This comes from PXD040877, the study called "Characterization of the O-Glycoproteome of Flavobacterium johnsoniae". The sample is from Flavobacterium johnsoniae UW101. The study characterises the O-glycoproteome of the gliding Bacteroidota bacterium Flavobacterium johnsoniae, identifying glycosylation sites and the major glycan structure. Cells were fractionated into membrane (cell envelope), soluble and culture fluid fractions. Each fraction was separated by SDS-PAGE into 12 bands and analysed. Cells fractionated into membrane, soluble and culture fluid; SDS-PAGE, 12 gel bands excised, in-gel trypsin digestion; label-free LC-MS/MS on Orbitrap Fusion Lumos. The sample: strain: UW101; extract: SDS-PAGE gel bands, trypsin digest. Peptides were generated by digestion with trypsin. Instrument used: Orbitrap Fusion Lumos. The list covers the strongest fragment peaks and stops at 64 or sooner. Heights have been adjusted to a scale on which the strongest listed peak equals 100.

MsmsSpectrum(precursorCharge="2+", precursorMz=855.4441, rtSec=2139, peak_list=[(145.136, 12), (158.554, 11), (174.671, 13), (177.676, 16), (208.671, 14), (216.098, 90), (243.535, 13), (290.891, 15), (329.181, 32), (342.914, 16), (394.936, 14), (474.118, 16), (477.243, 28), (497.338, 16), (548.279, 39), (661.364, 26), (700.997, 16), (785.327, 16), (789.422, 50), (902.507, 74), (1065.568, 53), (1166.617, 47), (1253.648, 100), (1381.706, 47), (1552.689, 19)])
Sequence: TNLQSTYLQIAASGSR - high, 99%
Elemental formula: C72H120N22O26; Share of listed intensity explained: 74%; Bond coverage: 10 of 15; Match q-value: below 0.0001; Protein match: VWFA domain-containing protein (Fjoh_2058, A5FI82); Organism: Flavobacterium johnsoniae; Measured neutral mass: 1708.874 Da
Assigned peaks: 216.098 is b2, 329.181 is b3, 477.243 is y5, 548.279 is y6, 661.364 is y7, 789.422 is y8, 902.507 is y9, 1065.568 is y10, 1166.617 is y11, 1253.648 is y12, 1381.706 is y13